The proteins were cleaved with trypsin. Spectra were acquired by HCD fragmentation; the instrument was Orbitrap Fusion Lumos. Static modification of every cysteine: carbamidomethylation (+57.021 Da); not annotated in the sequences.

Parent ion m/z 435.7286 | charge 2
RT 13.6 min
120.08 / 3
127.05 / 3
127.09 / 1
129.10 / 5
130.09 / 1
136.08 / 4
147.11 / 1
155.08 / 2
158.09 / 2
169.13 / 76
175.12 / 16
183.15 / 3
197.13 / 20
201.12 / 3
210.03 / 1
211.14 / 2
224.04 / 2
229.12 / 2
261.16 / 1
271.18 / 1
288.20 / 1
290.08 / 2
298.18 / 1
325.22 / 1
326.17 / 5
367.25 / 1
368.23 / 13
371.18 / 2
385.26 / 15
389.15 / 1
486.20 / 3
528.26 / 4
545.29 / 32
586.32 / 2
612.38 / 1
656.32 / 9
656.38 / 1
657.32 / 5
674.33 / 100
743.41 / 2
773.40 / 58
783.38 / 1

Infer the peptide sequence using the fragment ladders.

The uncharged mass of the precursor at m/z 435.7286 (2+) is 869.443 Da.

The y series is read from the C-terminus and starts from water plus a proton (19.018):
y1 175.12: +156.10 = R
y2 288.20: +113.08 = L/I
y3 385.26: +97.06 = P
y4 545.29: +160.03 = C(+57.02)
y5 674.33: +129.04 = E
y6 773.40: +99.07 = V
Last y ion to whole peptide (MH+): 97.05 = P

b fragments, read from the N-terminus, starting with one proton (1.007):
b2 197.13: +196.12 = a gap that could be P + V
b3 326.17: +129.04 = E
b4 486.20: +160.03 = C(+57.02)
(MH+ - H2O) less the final b ion: 366.24 = residues not identified by this step

Peptide matched to the spectrum: PVECPLR, computed mass 869.443 Da. The masses do not tell L from I, so that choice is not read from the ladders.

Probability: 99%
Ion assignments: 158.09 is y1-NH3; 169.13 is a2; 175.12 is y1; 183.15 is internal PL-CO; 197.13 is b2; 201.12 is internal VE-CO; 211.14 is internal PL; 229.12 is internal VE; 271.18 is y2-NH3; 288.20 is y2; 290.08 is internal EC; 298.18 is a3; 326.17 is b3; 367.25 is y3-H2O; 368.23 is y3-NH3; 371.18 is internal CPL; 385.26 is y3; 389.15 is internal VEC; 486.20 is b4; 528.26 is y4-NH3; 545.29 is y4; 656.32 is y5-H2O; 674.33 is y5; 773.40 is y6